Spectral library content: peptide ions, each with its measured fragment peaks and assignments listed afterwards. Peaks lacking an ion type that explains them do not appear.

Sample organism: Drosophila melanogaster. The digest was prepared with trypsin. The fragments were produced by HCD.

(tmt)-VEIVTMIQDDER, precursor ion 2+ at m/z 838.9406
{230.170, 1.000} (tag ion)
{304.161, 0.795} (y(2))
{458.281, 0.700} (b(2))
{175.119, 0.608} (y(1))
{301.244, 0.326} (a(1))
{571.365, 0.314} (b(3))
{329.238, 0.291} (b(1))
{670.435, 0.180} (b(4))
{771.483, 0.160} (b(5))
{753.472, 0.142} (b(5)-18)
{158.093, 0.140} (y(1)-17)
{430.286, 0.133} (a(2))
{243.134, 0.119} (internal EI)
{244.093, 0.116} (internal QD)
{419.189, 0.114} (y(3))
{233.096, 0.107} (internal TM)
{286.151, 0.095} (y(2)-18)
{543.372, 0.085} (a(3))
{112.087, 0.081} (imm R-17)
{287.135, 0.077} (y(2)-17)
{201.124, 0.073} (internal VT)
{205.101, 0.066} (internal TM-28)
{102.055, 0.063} (imm E)
{215.139, 0.059} (internal EI-28)
{443.251, 0.059} (internal EIVT)
{884.506, 0.046} (b(6)-18)
{332.164, 0.045} (internal VTM)
{101.072, 0.043} (imm Q)
{104.053, 0.042} (imm M)
Confidence in the match: confident

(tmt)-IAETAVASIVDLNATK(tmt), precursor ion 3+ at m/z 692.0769
{715.421, 1.000} (b(5))
{230.170, 0.451} (tag ion)
{477.325, 0.437} (y(2))
{954.548, 0.348} (b(8)-18)
{376.277, 0.345} (y(1))
{814.490, 0.345} (b(6))
{644.384, 0.317} (b(4))
{662.405, 0.310} (y(4))
{548.363, 0.269} (y(3))
{972.559, 0.201} (b(8))
{885.527, 0.178} (b(7))
{890.518, 0.157} (y(6))
{201.124, 0.152} (internal SI)
{543.336, 0.150} (b(3))
{173.129, 0.123} (internal SI-28)
{343.255, 0.113} (b(1))
{697.410, 0.098} (b(5)-18)
{626.372, 0.097} (b(4)-18)
{775.490, 0.091} (y(5))
{989.584, 0.078} (y(7))
{228.134, 0.058} (internal LN)
{315.260, 0.053} (a(1))
{873.495, 0.053} (y(6)-17)
{414.293, 0.052} (b(2))
{229.119, 0.052} (internal DL)
{328.187, 0.052} (internal IVD)
{687.425, 0.045} (a(5))
{186.088, 0.044} (internal NA)
{158.093, 0.041} (internal NA-28)
{171.113, 0.038} (internal AV)
{530.351, 0.038} (y(3)-18)
{215.103, 0.037} (internal VD)
{159.077, 0.036} (internal AS)
{141.066, 0.032} (internal AS-18)
Confidence in the match: confident

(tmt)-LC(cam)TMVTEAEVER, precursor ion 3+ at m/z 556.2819
{604.335, 1.000} (b(3))
{175.119, 0.865} (y(1))
{230.170, 0.719} (tag ion)
{735.376, 0.641} (b(4))
{503.287, 0.522} (b(2))
{603.310, 0.508} (y(5))
{833.402, 0.431} (y(7))
{343.255, 0.423} (b(1))
{576.340, 0.347} (a(3))
{707.381, 0.244} (a(4))
{403.231, 0.209} (y(3))
{586.323, 0.208} (b(3)-18)
{532.273, 0.206} (y(4))
{732.355, 0.170} (y(6))
{932.470, 0.138} (y(8))
{300.156, 0.134} (internal AEV)
{304.162, 0.126} (y(2))
{158.093, 0.113} (y(1)-17)
{287.135, 0.107} (y(2)-17)
{302.135, 0.106} (internal TEA)
{315.261, 0.104} (a(1))
{112.087, 0.097} (imm R-17)
Confidence in the match: confident

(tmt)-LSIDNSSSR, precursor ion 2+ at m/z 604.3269
{230.170, 1.000} (tag ion)
{550.258, 0.465} (y(5))
{658.398, 0.421} (b(4))
{175.119, 0.385} (y(1))
{158.093, 0.303} (y(1)-17)
{430.286, 0.251} (b(2))
{343.254, 0.183} (b(1))
{315.259, 0.171} (a(1))
{245.125, 0.136} (y(2)-17)
{173.129, 0.129} (internal SI-28)
{772.440, 0.111} (b(5))
{202.082, 0.111} (internal NS)
{112.087, 0.101} (imm R-17)
{543.370, 0.099} (b(3))
{349.183, 0.098} (y(3))
{533.232, 0.092} (y(5)-17)
{865.401, 0.082} (y(8))
{532.248, 0.082} (y(5)-18)
{436.216, 0.074} (y(4))
{262.151, 0.068} (y(2))
{230.077, 0.065} (internal DN)
{402.292, 0.061} (a(2))
{316.151, 0.061} (internal SID)
{201.124, 0.060} (internal SI)
{332.156, 0.052} (y(3)-17)
{317.109, 0.052} (internal DNS)
{412.276, 0.048} (b(2)-18)
Confidence in the match: confident

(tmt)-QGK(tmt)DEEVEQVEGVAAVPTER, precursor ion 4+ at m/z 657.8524
{751.400, 1.000} (b(9)^2+)
{687.371, 0.836} (b(8)^2+)
{573.315, 0.781} (b(6)^2+)
{502.263, 0.535} (y(4))
{622.850, 0.527} (b(7)^2+)
{175.119, 0.491} (y(1))
{743.406, 0.439} (y(7))
{672.369, 0.379} (y(6))
{230.170, 0.345} (tag ion)
{444.272, 0.258} (b(4)^2+)
{893.967, 0.258} (b(12)^2+)
{899.496, 0.231} (y(9))
{508.793, 0.203} (b(5)^2+)
{601.331, 0.193} (y(5))
{485.236, 0.190} (y(4)-17)
{800.934, 0.155} (b(10)^2+)
{865.456, 0.137} (b(11)^2+)
{1028.538, 0.125} (y(10))
{158.093, 0.094} (y(1)-17)
{171.113, 0.094} (internal VA)
{229.119, 0.073} (internal EV)
{112.087, 0.072} (imm R-17)
{251.635, 0.071} (y(4)^2+)
{199.108, 0.068} (internal PT)
{181.097, 0.066} (internal PT-18)
{157.097, 0.066} (internal GV)
Confidence in the match: confident